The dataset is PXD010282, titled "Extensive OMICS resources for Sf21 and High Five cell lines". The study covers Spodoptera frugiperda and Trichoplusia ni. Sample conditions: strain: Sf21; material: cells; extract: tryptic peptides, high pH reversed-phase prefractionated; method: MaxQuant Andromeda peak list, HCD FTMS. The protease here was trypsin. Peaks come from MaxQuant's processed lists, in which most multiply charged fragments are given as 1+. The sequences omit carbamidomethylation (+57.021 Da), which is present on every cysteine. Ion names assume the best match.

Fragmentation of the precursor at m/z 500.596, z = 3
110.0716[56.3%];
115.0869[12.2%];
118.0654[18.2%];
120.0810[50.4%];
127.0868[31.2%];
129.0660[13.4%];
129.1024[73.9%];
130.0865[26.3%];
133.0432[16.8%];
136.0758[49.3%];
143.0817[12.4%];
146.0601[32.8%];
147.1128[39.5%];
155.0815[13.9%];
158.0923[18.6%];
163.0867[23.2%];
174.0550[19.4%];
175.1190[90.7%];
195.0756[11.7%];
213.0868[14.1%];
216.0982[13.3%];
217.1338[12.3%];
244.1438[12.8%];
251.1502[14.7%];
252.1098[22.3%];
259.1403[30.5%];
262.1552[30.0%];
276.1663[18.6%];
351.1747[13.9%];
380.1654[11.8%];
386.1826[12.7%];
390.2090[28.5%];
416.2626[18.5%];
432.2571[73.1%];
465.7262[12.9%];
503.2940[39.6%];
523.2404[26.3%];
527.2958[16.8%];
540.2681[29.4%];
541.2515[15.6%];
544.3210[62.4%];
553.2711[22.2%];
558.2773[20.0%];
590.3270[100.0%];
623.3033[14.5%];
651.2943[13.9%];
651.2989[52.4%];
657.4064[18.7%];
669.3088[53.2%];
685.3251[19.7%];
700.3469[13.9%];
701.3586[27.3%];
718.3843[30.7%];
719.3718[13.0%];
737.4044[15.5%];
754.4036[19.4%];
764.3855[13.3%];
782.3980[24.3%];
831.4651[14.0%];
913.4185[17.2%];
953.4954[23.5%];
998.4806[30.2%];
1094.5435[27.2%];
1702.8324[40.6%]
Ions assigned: 175.1190 is y(1), 276.1663 is y(2), 432.2571 is y(4), 503.2940 is y(5), 590.3270 is y(6), 718.3843 is y(7), 831.4651 is y(8), 541.2515 is b(4), 669.3088 is b(5), 782.3980 is b(6), 158.0923 is y(1)-NH3, 259.1403 is y(2)-NH3, 701.3586 is y(7)-NH3, 386.1826 is b(3)-H2O, 523.2404 is b(4)-H2O, 651.2989 is b(5)-H2O, 764.3855 is b(6)-H2O, 163.0867 is a(1), 262.1552 is a(2), 754.4036 is a(6), 129.0660 is internal AG, 216.0982 is internal QS, 252.1098 is internal NH, 351.1747 is internal VNH, 380.1654 is internal NHQ, 110.0716 is H immonium
Best hit: W(kyn)VNHQLQSAGVTR
Match confidence: good
Chemical formula: C64H102N22O20 | Calculated monoisotopic mass: 1498.7641 Da | Explained intensity: 48% | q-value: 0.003 | Measured neutral mass: 1498.766 Da | Order not shown by the fragments: W1-H4, G10-V11